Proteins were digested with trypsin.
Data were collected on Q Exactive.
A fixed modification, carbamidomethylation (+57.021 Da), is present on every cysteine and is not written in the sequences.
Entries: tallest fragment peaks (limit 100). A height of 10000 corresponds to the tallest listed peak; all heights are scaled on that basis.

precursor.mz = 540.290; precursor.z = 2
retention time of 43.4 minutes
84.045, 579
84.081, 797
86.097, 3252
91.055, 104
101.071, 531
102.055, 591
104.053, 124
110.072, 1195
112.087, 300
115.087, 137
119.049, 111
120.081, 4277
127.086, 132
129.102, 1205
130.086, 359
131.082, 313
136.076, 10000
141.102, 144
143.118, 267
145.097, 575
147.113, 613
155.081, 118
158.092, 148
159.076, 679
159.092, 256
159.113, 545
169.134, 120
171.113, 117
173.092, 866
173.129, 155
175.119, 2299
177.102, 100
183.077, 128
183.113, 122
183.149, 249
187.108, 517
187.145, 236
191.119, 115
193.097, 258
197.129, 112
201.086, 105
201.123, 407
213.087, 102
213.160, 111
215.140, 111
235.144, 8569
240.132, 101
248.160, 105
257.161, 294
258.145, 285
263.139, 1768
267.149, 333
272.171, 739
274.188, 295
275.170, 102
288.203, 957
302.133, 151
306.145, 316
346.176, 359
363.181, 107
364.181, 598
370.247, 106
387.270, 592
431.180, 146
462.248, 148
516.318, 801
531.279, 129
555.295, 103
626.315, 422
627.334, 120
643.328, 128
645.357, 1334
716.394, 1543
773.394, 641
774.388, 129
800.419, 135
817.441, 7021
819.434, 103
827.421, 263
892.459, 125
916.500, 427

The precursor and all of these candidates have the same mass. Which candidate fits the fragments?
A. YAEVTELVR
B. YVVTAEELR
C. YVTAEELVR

C. The b and y ions that match come to 5 for A, 5 for B and 8 for C.

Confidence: confident
Marked peaks: [(84.045, "E-H2O immonium"), (86.097, "L/I immonium"), (102.055, "E immonium"), (112.087, "R-NH3 immonium"), (136.076, "Y immonium"), (145.097, "int(TA-CO)"), (155.081, "int(TA-H2O)"), (158.092, "y_1-NH3"), (173.092, "int(TA)"), (173.129, "int(VT-CO)"), (175.119, "y_1"), (183.077, "int(AE-H2O)"), (183.113, "int(VT-H2O)"), (201.086, "int(AE)"), (201.123, "int(VT)"), (213.160, "int(LV)"), (235.144, "a_2"), (257.161, "y_2-NH3"), (263.139, "b_2"), (274.188, "y_2"), (302.133, "int(TAE)"), (346.176, "b_3-H2O"), (370.247, "y_3-NH3"), (387.270, "y_3"), (431.180, "int(TAEE)"), (516.318, "y_4"), (531.279, "precursor-H2O(2+)"), (645.357, "y_5"), (716.394, "y_6"), (800.419, "y_7-NH3"), (817.441, "y_7")]